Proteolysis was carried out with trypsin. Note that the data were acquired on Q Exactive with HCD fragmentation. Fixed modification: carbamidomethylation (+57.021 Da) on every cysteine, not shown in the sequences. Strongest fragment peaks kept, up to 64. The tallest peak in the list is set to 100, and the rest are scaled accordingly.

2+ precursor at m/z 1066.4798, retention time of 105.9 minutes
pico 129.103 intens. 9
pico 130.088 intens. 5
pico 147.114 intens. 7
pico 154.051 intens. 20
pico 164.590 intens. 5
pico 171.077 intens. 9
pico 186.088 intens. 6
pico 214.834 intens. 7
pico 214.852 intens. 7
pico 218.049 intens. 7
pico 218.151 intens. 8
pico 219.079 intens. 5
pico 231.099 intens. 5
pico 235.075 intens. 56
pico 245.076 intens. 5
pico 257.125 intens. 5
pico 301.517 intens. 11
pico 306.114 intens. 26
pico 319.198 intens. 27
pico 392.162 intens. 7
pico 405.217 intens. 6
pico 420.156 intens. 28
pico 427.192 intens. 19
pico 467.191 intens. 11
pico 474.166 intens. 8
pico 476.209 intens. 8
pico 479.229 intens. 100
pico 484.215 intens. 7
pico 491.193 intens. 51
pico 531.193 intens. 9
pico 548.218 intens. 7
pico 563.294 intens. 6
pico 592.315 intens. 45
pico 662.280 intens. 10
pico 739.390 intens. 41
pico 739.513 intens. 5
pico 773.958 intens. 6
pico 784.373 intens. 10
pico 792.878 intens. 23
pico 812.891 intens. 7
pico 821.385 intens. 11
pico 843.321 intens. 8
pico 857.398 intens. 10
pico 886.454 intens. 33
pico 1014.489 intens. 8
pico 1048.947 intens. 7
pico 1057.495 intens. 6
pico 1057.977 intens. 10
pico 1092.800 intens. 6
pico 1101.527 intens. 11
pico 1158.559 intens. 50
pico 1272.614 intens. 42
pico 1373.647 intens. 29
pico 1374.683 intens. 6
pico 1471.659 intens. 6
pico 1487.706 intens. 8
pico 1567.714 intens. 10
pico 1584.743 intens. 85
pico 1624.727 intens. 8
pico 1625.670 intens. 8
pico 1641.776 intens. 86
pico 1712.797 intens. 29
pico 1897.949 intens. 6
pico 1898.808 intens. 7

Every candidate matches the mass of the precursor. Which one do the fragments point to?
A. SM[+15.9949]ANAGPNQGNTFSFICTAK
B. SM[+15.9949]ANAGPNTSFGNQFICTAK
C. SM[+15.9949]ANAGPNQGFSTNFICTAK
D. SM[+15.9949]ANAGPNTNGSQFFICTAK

SM[+15.9949]ANAGPNTNGSQFFICTAK, listed as D. Matched b and y ions: 18 for A, 19 for B, 18 for C and 23 for D.

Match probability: 99%
Matched peaks: 129.10 y1-H2O+, 130.09 y1-NH3+, 147.11 y1+, 171.08 b2-CH4SO+, 186.09 int(AN), 218.15 y2+, 219.08 int(M[+15.9949]A), 235.08 b2+, 257.13 int(ANA), 306.11 b3+, 319.20 y3+, 392.16 a4+, 420.16 b4+, 427.19 b5-CH4SO+, 474.17 b5-NH3+, 479.23 y4+, 484.22 b6-CH4SO+, 491.19 b5+, 531.19 b6-NH3+, 548.22 b6+, 592.32 y5+, 739.39 y6+, 784.37 y14-NH3++, 792.88 y14++, 812.89 y15-NH3++, 821.39 y15++, 843.32 b9-NH3+, 886.45 y7+, 1014.49 y8+, 1057.50 precursor-H2O++, 1057.98 precursor-NH3++, 1101.53 y9+, 1158.56 y10+, 1272.61 y11+, 1373.65 y12+, 1487.71 y13+, 1567.71 y14-NH3+, 1584.74 y14+, 1624.73 y15-NH3+, 1641.78 y15+, 1712.80 y16+